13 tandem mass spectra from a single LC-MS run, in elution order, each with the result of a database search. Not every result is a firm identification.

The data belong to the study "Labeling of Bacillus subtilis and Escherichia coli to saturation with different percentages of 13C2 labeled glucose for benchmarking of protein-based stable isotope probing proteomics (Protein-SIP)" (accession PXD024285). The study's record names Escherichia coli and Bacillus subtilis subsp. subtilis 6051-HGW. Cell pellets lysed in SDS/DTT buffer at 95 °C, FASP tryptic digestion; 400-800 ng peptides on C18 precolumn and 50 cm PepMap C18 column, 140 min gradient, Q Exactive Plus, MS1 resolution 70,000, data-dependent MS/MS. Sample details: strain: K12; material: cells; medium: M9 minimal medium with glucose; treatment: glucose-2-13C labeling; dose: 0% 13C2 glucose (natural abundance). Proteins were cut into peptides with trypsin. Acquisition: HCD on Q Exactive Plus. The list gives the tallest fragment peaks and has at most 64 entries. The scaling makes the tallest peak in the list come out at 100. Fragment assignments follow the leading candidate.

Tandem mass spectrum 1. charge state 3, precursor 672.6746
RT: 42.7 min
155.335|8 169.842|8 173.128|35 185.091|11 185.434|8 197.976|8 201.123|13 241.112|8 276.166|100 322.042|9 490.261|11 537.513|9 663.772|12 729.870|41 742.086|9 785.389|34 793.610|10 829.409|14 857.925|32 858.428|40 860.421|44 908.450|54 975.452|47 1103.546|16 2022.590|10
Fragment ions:
ion	m/z
y2 +TR	276.166
y4 +VD	490.261
y7 +NQQ	860.421
y8 +N[Deamidated]	975.452
y9 +K	1103.546
y13²⁺	729.870
y15²⁺ +AQ	829.409
y16²⁺ +G	857.925
y17²⁺ +T	908.450
b2 +VT	201.123
y14-NH3²⁺	785.389
a2	173.128
y16²⁺ iso1	858.428
Putative IDs: {"VTTGAQGAQVKN[Deamidated]NQQVDTR": "95%"}

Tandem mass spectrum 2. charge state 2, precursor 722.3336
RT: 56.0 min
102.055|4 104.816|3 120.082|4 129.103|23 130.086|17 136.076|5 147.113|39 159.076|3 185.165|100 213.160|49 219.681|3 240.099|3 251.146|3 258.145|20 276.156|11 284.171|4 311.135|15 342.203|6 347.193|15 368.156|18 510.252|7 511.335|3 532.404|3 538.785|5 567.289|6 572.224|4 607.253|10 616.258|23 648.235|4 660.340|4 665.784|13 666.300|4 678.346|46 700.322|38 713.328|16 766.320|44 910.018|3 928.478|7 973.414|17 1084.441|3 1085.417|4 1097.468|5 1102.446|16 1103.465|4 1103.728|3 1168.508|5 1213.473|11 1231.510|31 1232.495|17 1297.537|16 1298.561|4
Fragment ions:
ion	m/z
y1 +K	147.113
y2 +E	276.156
y3 +A	347.193
y4 +Y	510.252
y6 +PA	678.346
y9 +GTD[Cation:Na]	973.414
y10 +E	1102.446
y11 +E	1231.510
y11²⁺	616.258
y12²⁺ +V	665.784
b2 +LV	213.160
b3 +E	342.203
b7	766.320
b10 +PAY	1097.468
b11 +A	1168.508
b12 +E	1297.537
y1-H2O	129.103
y1-NH3	130.086
y2-H2O	258.145
y6-H2O	660.340
y10-H2O	1084.441
y11-H2O²⁺	607.253
a2	185.165
precursor-H2O²⁺	713.328
int. GT	159.076
imm E	102.055
imm Y	136.076
Putative IDs: {"LVEEGTDPAYAEK with a sodium ion in place of a proton (+21.982 Da); the site is not settled": "90%"}

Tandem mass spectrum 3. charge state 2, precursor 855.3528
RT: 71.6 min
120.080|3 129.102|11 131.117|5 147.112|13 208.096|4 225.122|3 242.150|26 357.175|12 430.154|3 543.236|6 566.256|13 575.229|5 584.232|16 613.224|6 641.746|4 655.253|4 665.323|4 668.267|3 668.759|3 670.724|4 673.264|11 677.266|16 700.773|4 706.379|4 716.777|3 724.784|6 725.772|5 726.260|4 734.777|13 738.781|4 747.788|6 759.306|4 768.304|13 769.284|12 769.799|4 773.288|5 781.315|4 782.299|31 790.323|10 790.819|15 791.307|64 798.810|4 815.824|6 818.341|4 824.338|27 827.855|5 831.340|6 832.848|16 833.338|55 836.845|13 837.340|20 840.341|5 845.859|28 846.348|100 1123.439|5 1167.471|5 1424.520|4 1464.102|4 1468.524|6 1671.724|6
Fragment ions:
ion	m/z
y1 +K	147.112
y5	566.256
y6 +V	665.323
y10²⁺	584.232
y11²⁺ +D	641.746
y12²⁺ +A	677.266
y13²⁺ +D	734.777
y14²⁺ +Q	798.810
b2 +IQ	242.150
b3 +D	357.175
b5 +AD	543.236
y1-H2O	129.102
y10-H2O²⁺	575.229
y13-H2O²⁺	725.772
y13-NH3²⁺	726.260
b2-NH3	225.122
precursor-H2O²⁺	846.348
int. QDAD	430.154
Putative IDs: {"IQDADYATEVSNMSK with a calcium ion in place of two protons (+37.947 Da) (unlocalised)": "90%"}

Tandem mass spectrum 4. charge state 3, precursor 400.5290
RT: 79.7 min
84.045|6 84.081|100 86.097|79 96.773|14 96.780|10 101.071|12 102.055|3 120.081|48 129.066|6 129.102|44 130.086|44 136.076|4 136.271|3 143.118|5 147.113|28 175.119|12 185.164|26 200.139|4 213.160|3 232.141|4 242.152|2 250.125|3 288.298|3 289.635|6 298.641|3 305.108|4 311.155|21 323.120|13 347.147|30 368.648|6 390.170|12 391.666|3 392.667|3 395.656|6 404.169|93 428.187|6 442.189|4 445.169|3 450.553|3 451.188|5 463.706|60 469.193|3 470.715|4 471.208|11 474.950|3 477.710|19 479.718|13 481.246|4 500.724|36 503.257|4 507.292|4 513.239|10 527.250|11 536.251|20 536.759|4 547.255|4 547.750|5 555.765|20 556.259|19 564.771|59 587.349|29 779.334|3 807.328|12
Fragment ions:
ion	m/z
y1 +K	147.113
y4 +NFV	507.292
y8²⁺	479.718
y10²⁺ +GI	564.771
b2 +AG	129.066
b3 +I	242.152
b8	807.328
y1-H2O	129.102
y1-NH3	130.086
y8-H2O²⁺	470.715
y8-NH3²⁺	471.208
y9-H2O²⁺	527.250
y10-H2O²⁺	555.765
y10-NH3²⁺	556.259
a2	101.071
a8	779.334
imm K-NH3	84.081
imm L/I	86.097
imm F	120.081
Putative IDs: {"AGIALNDNFVK and a calcium ion in place of two protons (+37.947 Da), position not fixed by the fragments": "90%"}

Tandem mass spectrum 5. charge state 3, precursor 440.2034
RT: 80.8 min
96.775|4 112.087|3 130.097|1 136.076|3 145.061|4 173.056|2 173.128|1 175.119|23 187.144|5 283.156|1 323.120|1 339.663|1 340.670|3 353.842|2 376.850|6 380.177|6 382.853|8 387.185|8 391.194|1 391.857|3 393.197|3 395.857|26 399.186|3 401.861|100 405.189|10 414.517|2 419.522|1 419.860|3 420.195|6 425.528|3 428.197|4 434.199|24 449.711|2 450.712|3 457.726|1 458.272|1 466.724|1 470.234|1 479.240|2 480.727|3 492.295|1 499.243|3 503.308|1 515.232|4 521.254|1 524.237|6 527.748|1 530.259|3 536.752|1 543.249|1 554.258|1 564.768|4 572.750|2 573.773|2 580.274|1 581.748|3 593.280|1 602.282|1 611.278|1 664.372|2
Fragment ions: nothing assigned
Putative IDs: unidentified

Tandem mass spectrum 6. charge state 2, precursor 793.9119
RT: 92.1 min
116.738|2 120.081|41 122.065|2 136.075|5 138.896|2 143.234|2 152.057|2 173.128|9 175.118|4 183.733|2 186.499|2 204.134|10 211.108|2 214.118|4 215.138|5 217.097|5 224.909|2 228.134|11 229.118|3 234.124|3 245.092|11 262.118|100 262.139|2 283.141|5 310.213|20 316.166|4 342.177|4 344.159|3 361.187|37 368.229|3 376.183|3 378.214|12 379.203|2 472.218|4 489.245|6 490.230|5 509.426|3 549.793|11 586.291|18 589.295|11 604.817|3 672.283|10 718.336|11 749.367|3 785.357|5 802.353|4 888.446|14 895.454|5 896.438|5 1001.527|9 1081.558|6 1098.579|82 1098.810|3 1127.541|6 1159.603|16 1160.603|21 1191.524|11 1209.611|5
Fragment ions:
ion	m/z
y2 +GK	204.134
y4 +GN[Deamidated]	376.183
y5 +N	490.230
y6 +V	589.295
y7 +E	718.336
y9 +GI	888.446
y10 +L	1001.527
y11 +P	1098.579
y11²⁺	549.793
b2 +FN	262.118
b3 +V	361.187
b4 +Q	489.245
y11-NH3	1081.558
y12-NH3	1209.611
y12-H2O²⁺	604.817
b2-NH3	245.092
b3-NH3	344.159
b4-NH3	472.218
a2	234.124
int. EV-H2O	211.108
int. NV	214.118
int. VQ	228.134
int. EV	229.118
int. NVQ	342.177
imm F	120.081
Putative IDs: {"FNVQPLGIEVNGN[Deamidated]GK": "90%", "FNVQPLGIEVN[Deamidated]GNGK": "5%"}

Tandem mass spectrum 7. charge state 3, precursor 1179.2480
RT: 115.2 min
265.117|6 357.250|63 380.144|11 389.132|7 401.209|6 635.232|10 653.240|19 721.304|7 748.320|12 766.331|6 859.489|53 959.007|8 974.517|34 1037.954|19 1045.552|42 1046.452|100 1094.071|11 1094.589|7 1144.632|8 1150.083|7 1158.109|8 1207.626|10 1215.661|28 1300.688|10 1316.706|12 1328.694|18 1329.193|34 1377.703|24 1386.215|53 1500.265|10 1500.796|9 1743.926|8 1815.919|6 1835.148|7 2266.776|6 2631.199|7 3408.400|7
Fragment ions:
ion	m/z
y3 +PLK	357.250
y8	859.489
y9 +N[Deamidated]	974.517
y10 +A	1045.552
y11 +V	1144.632
y12 +A	1215.661
y13 +T	1316.706
y18	1743.926
y23²⁺	1094.071
y24²⁺ +Q	1158.109
y28²⁺	1328.694
b2 +TY	265.117
b3 +D	380.144
b6 +SAD	653.240
b7 +L	766.331
b6-H2O	635.232
b7-H2O	748.320
int. DSAD	389.132
y28²⁺ iso1	1329.193
Putative IDs: {"TYDSADLNGGNLQTGLTAGGEALTAVAN[Deamidated]GKTTDPLK": "90%"}

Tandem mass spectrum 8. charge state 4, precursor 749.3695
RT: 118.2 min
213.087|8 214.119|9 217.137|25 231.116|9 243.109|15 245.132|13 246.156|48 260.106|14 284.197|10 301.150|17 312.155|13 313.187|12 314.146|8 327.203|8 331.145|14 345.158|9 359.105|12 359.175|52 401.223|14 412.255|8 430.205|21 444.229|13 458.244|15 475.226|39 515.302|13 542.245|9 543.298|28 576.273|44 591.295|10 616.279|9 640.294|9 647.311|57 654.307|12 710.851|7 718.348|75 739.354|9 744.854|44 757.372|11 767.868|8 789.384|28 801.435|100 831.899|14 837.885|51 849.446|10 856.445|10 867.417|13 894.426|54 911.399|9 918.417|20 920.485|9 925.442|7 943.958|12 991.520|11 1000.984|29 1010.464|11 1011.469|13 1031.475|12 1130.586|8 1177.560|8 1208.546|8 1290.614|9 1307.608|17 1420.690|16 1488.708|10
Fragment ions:
ion	m/z
y2 +AR	246.156
y5 +GGD	475.226
y6 +T	576.273
y7 +A	647.311
y8 +A	718.348
y9 +A	789.384
y23²⁺	1177.560
b2 +VM	231.116
b3 +Q	359.175
b5 +AL	543.298
b17²⁺	925.442
a5	515.302
int. AAA	214.119
int. AATG	301.150
int. PDV	312.155
int. QAL	313.187
int. NQA	314.146
int. VIN	327.203
int. MQA	331.145
int. MQAL	444.229
int. PDVEQA	640.294
Putative IDs: {"VMQALPDVEQAVTHAC[Carbamidomethyl]VINQAAATGGDAR picked at isotope +1": "90%"}

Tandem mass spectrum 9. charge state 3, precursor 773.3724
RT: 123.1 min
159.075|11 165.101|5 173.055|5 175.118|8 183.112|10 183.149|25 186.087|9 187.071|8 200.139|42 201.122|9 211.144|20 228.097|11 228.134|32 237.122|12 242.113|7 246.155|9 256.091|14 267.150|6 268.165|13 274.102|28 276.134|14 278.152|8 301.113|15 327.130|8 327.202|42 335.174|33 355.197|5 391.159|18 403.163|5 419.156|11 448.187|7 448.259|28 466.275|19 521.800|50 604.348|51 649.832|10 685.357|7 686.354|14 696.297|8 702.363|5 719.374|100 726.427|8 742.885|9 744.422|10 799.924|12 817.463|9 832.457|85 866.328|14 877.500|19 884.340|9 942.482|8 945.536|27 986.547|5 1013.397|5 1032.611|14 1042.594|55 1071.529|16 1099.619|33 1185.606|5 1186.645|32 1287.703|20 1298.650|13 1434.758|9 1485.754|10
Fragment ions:
ion	m/z
y2 +MK	278.152
y3 +G	335.174
y4 +L	448.259
y6 +GV	604.348
y7 +D	719.374
y8 +I	832.457
y9 +L	945.536
y10 +P	1042.594
y10²⁺	521.800
y11 +G	1099.619
y12 +S	1186.645
y13 +T	1287.703
y14 +F	1434.758
b2 +GD	173.055
b3 +T	274.102
b8	884.340
b3-H2O	256.091
b4-H2O	419.156
b8-H2O	866.328
b9-H2O	1013.397
int. PL-CO	183.149
int. GQ	186.087
int. PL	211.144
int. SGP	242.113
int. GPL	268.165
int. QF	276.134
int. N[Deamidated]GQ	301.113
int. GVLG	327.202
int. SGPL	355.197
Putative IDs: {"GDTYN[Deamidated]GQFFTSGPLIDGVLGMK": "95%"}

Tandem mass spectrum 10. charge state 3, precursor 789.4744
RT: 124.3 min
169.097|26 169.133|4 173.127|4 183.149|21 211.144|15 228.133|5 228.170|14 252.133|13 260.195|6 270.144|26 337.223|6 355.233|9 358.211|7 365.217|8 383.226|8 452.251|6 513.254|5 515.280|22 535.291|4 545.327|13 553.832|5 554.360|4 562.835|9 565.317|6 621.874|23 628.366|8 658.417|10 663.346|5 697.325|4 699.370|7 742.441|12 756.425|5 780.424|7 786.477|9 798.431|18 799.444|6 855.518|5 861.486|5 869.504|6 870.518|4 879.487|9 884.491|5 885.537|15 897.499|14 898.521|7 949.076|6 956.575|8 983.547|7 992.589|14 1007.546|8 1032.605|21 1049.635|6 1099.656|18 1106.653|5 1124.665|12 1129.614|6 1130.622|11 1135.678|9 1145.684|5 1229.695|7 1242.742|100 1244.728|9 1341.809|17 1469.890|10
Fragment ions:
ion	m/z
y2 +IK	260.195
y5 +GEV	545.327
y6 +I	658.417
y7 +Q	786.477
y8 +V	885.537
y9 +F	1032.605
y10 +L	1145.684
y11 +P	1242.742
y11²⁺	621.874
y12 +V	1341.809
y13 +K	1469.890
y18²⁺	949.076
y19²⁺ +S	992.589
y21²⁺ +TL	1099.656
b2 +PA	169.097
b3 +T	270.144
b4 +L	383.226
b8	699.370
b9 +V	798.431
b10 +V	897.499
b12 +KV	1124.665
b12²⁺	562.835
b3-H2O	252.133
b4-H2O	365.217
b5-H2O	452.251
b9-H2O	780.424
b10-H2O	879.487
b12-H2O	1106.653
b12-H2O²⁺	553.832
a4	355.233
a10	869.504
int. PL-CO	183.149
int. PL	211.144
int. VQ	228.133
int. VK	228.170
int. PLF	358.211
Putative IDs: {"PATLSTGAVVKVPLFVQIGEVIK": "99%"}

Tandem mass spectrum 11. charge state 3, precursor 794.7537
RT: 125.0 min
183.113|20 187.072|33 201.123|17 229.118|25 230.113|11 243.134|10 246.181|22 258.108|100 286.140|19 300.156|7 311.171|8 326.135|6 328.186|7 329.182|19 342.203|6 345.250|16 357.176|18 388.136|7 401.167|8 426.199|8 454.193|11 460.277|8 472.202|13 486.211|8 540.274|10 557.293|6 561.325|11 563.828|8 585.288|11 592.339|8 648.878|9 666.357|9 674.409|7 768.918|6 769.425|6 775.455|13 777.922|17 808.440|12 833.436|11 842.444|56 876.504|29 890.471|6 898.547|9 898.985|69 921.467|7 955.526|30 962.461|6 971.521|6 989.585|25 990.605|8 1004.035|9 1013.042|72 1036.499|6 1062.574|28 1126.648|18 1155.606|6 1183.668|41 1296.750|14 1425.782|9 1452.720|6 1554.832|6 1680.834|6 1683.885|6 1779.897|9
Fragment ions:
ion	m/z
y2 +VK	246.181
y3 +V	345.250
y4 +D	460.277
y5 +T	561.325
y6 +L	674.409
y7 +T	775.455
y8 +T	876.504
y9 +L	989.585
y10 +H	1126.648
y10²⁺	563.828
y11 +G	1183.668
y11²⁺	592.339
y12 +L	1296.750
y12²⁺	648.878
y13 +E	1425.782
y14 +E	1554.832
y14²⁺	777.922
y15 +E	1683.885
y15²⁺	842.444
y16²⁺ +L	898.985
y17²⁺ +L	955.526
y18²⁺ +D	1013.042
y19²⁺ +V	1062.574
y21²⁺ +GE	1155.606
b3 +AGE	258.108
b4 +V	357.176
b5 +D	472.202
b6 +L	585.288
y14-H2O²⁺	768.918
y15-H2O²⁺	833.436
y16-NH3²⁺	890.471
y18-H2O²⁺	1004.035
b5-H2O	454.193
a3	230.113
a4	329.182
a6	557.293
int. GE	187.072
int. EV-CO	201.123
int. EV	229.118
int. LE	243.134
int. GEV	286.140
int. ELG	300.156
int. VDL	328.186
int. DLL	342.203
int. EEE	388.136
int. GEVD	401.167
y14-H2O²⁺ iso1	769.425
Putative IDs: {"AGEVDLLEEELGHLTTLTDVVK picked at isotope +1": "99%"}

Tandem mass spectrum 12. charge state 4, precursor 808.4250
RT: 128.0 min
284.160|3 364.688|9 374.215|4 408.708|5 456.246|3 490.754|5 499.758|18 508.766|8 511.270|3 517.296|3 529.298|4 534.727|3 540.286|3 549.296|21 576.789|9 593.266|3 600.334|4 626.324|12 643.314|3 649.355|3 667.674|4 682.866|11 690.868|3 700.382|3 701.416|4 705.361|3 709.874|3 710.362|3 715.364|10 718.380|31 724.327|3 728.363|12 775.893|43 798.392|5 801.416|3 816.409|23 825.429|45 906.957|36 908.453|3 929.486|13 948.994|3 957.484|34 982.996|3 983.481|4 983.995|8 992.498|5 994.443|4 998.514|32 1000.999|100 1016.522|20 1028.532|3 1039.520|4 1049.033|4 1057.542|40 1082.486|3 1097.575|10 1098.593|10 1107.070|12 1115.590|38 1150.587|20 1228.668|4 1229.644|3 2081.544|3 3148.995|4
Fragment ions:
ion	m/z
y4	374.215
y7 +PQE	728.363
y7²⁺	364.688
y9²⁺ +RH	511.270
y10²⁺ +M	576.789
y11²⁺ +V	626.324
y12²⁺ +I	682.866
y13²⁺ +A	718.380
y14²⁺ +D	775.893
y15²⁺ +V	825.429
y16²⁺ +Y	906.957
y17²⁺ +T	957.484
y18²⁺ +S	1000.999
y18³⁺	667.674
y19²⁺ +I	1057.542
y19³⁺	705.361
y20²⁺ +V	1107.070
y21²⁺ +S	1150.587
b5	529.298
b6 +A	600.334
b7 +D	715.364
b8 +T	816.409
b8²⁺	408.708
b9 +I	929.486
b10 +S	1016.522
b10²⁺	508.766
b11 +V	1115.590
b12 +I	1228.668
y7-H2O	710.362
y13-NH3²⁺	709.874
y18-NH3²⁺	992.498
y19-NH3²⁺	1049.033
b8-H2O	798.392
b9-H2O²⁺	456.246
b10-H2O	998.514
b10-H2O²⁺	499.758
b11-H2O	1097.575
b11-H2O²⁺	549.296
b13-H2O²⁺	649.355
Putative IDs: {"KGETLADTISVISTYVDAIVMRHPQEGAAR picked at isotope +2": "99%"}

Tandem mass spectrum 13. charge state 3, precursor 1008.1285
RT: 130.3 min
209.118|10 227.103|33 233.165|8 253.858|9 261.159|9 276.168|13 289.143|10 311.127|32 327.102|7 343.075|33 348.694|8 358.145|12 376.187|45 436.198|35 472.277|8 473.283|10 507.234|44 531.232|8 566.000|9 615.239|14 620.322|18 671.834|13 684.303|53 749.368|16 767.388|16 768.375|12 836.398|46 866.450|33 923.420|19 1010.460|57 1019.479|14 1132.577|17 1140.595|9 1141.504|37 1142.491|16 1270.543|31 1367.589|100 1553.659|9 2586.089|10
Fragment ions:
ion	m/z
y2 +TR	276.168
y3 +C[Carbamidomethyl]	436.198
y4 +A	507.234
y5 +L	620.322
y6 +E	749.368
y7 +S	836.398
y8 +S	923.420
y9 +S	1010.460
y10 +M	1141.504
y11 +E	1270.543
y12 +P	1367.589
y12²⁺	684.303
y14 +DA	1553.659
b2 +FL	261.159
b3 +D	376.187
b6 +LFM	767.388
b7 +V	866.450
a2	233.165
int. PE	227.103
int. PEM	358.145
Putative IDs: {"FLDLFMVWC[Carbamidomethyl]ALADAPEMSSSELAC[Carbamidomethyl]TR picked at isotope +2": "99%"}